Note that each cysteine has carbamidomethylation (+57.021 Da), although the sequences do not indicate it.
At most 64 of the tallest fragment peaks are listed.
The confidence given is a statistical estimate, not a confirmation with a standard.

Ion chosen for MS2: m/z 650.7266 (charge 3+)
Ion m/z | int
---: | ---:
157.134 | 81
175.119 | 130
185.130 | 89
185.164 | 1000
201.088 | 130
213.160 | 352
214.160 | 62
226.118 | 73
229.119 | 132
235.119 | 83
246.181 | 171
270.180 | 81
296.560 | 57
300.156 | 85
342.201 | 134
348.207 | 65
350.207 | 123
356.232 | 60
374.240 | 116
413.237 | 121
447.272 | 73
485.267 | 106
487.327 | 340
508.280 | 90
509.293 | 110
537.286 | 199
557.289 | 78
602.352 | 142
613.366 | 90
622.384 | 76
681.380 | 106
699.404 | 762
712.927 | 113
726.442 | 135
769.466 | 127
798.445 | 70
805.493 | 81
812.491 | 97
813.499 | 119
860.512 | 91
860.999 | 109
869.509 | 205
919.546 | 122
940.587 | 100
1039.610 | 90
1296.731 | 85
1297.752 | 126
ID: IVEAIKDQLKLPN(deam)LQVK
Match probability: 99%
Share of listed intensity explained: 68% | Cleavages seen: 12 of 16 | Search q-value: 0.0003 | Protein: Glutamate and aspartate transporter subunit periplasmic-binding component of ABC superfamily (gltI, Q1LRE1) | Residues: 70-86 | Order not fixed by the main ion series: I1-V2, D7-L9, V16-K17
Peak annotations: 157.134: internal AI-28, 185.130: internal AI, 185.164: a2, 201.088: internal EA, 213.160: b2, 229.119: internal VE, 246.181: y2, 300.156: internal VEA, 342.201: b3, 350.207: y6^2, 356.232: y3-18, 374.240: y3, 413.237: b4, 487.327: y4, 602.352: y5, 699.404: y6, 712.927: y12^2, 769.466: y13^2, 812.491: y7, 860.512: y15-18^2, 860.999: y15-17^2, 869.509: y15^2, 940.587: y8, 1296.731: y11

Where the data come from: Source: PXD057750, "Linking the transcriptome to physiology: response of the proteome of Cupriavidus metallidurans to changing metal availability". Derived from Cupriavidus metallidurans CH34. Recorded for this sample: medium: Tris-buffered mineral salt medium with sodium gluconate. Peptides were produced with trypsin as the protease. These are HCD spectra acquired on Orbitrap Exploris 480.